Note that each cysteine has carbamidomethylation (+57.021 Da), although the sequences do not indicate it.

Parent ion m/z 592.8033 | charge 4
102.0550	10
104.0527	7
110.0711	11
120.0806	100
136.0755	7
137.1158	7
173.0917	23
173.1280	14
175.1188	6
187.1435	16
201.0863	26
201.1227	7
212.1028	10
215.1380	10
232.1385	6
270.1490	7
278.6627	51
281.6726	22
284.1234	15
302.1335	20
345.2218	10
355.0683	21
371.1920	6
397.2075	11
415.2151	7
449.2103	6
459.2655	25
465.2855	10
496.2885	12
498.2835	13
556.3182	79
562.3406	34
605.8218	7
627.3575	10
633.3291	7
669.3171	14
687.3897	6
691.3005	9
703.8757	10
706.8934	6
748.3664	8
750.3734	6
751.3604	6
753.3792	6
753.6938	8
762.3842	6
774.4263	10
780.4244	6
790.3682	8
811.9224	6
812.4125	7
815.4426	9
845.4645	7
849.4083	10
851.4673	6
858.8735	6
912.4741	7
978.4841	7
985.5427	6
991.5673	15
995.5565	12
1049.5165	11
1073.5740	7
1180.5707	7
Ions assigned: 102.0550 (E immonium) | 104.0527 (M immonium) | 110.0711 (H immonium) | 120.0806 (F immonium) | 173.0917 (a(2)) | 173.1280 (TV-CO internal) | 175.1188 (y(1)) | 187.1435 (TL-CO internal) | 201.0863 (b(2)) | 201.1227 (TV internal) | 212.1028 (PN internal) | 215.1380 (TL internal) | 232.1385 (y(2)) | 270.1490 (y(5)-NH3^2) | 278.6627 (y(5)^2) | 284.1234 (b(3)-H2O) | 302.1335 (b(3)) | 345.2218 (y(3)) | 397.2075 (b(4)-H2O) | 415.2151 (b(4)) | 449.2103 (DPVH internal) | 459.2655 (y(4)) | 556.3182 (y(5)) | 605.8218 (y(11)^2) | 627.3575 (y(6)) | 633.3291 (PVHDIA internal) | 703.8757 (y(13)^2) | 753.3792 (b(14)-H2O^2) | 762.3842 (b(14)^2) | 774.4263 (y(7)) | 811.9224 (y(15)^2) | 845.4645 (y(8)) | 1073.5740 (y(10))
Ranking:
  AETLMTVTDPVHDIAFAPNLGR - 99%
Modified residues: none; Elemental formula: C104H166N28O33S; Monoisotopic mass: 2367.1893 Da; Error: -2.2 ppm; Backbone bonds with an ion: 15 of 21; Protein match: Nucleoporin SEH1 (SEH1L, Q96EE3); Position in protein: 212-233; Taxon: Homo sapiens; Observed mass: 2367.184 Da

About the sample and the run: The sample material stems from Homo sapiens. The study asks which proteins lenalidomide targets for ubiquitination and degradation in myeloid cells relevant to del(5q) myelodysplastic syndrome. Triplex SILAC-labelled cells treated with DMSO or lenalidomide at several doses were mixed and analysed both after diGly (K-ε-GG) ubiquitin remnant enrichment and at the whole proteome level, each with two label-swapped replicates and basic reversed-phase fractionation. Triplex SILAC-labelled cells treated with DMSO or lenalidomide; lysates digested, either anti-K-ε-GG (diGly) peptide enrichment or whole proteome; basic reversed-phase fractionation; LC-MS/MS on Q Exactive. Recorded for this sample: extract: whole proteome; method: triplex SILAC (light/medium/heavy), basic reversed-phase fractionation, Q Exactive; silac mix: light lenalidomide 1 uM, medium lenalidomide 10 uM, heavy DMSO; fraction: 11. Digestion: trypsin. Fragment ions were generated by HCD.